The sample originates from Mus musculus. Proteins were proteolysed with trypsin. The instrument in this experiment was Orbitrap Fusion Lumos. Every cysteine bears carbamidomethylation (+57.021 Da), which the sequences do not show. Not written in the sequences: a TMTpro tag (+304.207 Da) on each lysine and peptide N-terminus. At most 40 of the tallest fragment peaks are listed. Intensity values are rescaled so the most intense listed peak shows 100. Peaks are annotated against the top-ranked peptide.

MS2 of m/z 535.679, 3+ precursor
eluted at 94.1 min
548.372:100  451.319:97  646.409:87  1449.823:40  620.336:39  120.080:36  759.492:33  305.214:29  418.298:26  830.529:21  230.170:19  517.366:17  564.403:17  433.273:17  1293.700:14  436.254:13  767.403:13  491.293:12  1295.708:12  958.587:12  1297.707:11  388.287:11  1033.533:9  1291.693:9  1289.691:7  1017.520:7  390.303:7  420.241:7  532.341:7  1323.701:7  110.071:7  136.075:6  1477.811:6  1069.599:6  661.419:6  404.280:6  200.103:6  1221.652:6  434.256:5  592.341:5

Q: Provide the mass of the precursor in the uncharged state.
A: 1604.015 Da, calculated as (m/z − 1.00728) × 3.

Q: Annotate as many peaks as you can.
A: 451.319 (y1 +K); 548.372 (y2 +P); 418.298 (b1 +L); 517.366 (b2 +V); 646.409 (b3 +E); 759.492 (b4 +I); 830.529 (b5 +A); 958.587 (b6 +Q); 390.303 (a1); 200.103 (int AQ); 305.214 (whole tag)

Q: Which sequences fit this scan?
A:
1) LVEIAQVPK 99%

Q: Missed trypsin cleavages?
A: Count: 0.